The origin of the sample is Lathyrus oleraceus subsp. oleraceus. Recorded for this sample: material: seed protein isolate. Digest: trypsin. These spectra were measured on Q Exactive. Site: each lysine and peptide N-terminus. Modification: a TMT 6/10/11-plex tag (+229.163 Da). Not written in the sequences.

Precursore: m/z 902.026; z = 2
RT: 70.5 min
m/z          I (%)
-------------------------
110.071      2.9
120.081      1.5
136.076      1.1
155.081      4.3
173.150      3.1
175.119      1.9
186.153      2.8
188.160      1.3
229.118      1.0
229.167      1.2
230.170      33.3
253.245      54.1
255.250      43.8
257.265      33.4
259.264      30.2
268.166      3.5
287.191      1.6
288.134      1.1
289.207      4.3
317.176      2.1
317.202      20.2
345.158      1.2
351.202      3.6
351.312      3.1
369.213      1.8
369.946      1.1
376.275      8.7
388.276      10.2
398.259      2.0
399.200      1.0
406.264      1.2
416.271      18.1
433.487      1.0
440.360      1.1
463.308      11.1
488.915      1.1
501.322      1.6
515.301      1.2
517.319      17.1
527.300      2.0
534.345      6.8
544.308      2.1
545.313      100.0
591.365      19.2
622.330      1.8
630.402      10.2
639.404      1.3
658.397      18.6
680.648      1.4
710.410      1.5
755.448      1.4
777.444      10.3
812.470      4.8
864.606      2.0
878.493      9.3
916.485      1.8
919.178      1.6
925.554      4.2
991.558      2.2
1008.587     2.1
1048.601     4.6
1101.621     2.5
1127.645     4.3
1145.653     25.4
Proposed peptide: SVEIPGLTWGASK
Chance of being right: 99%
PTMs: only the fixed ones
Formula: C77[13C]8H137N17[15N]2O23
Bonds covered: 12 of 12
From protein: Translation elongation factor EF1B beta/delta subunit guanine nucleotide exchange domain-containing protein (KIW84_020638, A0A9D4Y628)
Location: 160-172
Order not fixed by the main ion series: none
Peak identities: 155.081 internal PG | 229.118 internal VE | 230.170 whole tag | 268.166 internal IPG | 288.134 internal TW | 289.207 a_1 | 317.202 b_1 | 345.158 internal TWG | 369.213 internal PGLT | 376.275 y_1 | 388.276 a_2 | 398.259 b_2-H2O | 416.271 b_2 | 463.308 y_2 | 517.319 a_3 | 527.300 b_3-H2O | 534.345 y_3 | 545.313 b_3 | 591.365 y_4 | 630.402 a_4 | 658.397 b_4 | 755.448 b_5 | 777.444 y_5 | 812.470 b_6 | 878.493 y_6 | 925.554 b_7 | 1008.587 b_8-H2O | 1048.601 y_8 | 1127.645 y_9-H2O | 1145.653 y_9